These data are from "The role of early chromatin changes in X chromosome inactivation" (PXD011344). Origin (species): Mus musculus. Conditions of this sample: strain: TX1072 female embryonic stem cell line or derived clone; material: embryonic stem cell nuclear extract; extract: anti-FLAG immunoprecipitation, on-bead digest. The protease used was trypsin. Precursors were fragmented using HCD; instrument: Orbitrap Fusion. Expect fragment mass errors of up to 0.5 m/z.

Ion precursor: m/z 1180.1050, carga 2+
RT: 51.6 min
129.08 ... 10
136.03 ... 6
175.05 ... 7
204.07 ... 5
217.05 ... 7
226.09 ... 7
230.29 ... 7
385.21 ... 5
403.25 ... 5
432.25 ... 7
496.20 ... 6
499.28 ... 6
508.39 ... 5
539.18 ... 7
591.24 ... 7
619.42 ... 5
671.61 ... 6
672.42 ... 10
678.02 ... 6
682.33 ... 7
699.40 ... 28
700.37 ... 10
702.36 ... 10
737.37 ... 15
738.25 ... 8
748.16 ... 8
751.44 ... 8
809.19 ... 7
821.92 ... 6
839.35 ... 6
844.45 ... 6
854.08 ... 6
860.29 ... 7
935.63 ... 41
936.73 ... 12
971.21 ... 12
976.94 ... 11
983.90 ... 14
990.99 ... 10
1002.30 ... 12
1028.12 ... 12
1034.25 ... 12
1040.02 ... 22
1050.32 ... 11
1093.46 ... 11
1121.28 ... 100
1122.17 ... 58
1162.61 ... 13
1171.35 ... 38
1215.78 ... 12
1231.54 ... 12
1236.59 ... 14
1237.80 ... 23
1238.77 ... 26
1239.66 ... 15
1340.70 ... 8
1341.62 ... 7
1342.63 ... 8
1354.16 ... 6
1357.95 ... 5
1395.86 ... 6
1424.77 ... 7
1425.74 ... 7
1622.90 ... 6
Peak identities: 175.05 y1, 432.25 y4, 699.40 y7, 983.90 y10, 1424.77 y14, 1622.90 y16, 508.39 b4, 737.37 b6, 935.63 b8, 1093.46 b21++, 682.33 y7-NH3, 591.24 b5-H2O, 1171.35 precursor-H2O++, 136.03 Y immonium, 700.37 y7 M+1, 738.25 b6 M+1, 936.73 b8 M+1, 1425.74 y14 M+1
Candidates:
1) KSEYTQPTPIQCQGVPVALSGR (very likely)
Modifications: none; Elemental formula: C102H167N29O33S; Calculated monoisotopic mass: 2358.2002 Da; Precursor error: -2.0 ppm; Matched intensity: 29%; Protein: ATP-dependent RNA helicase DDX42 (Ddx42, Q810A7); Protein's organism: Mus musculus; Observed mass: 2358.195 Da; Stretches of unproven order: K1-Y4, T5-Q6, P7-T8, P9-C12, Q13-V15, P16-A18, L19-G21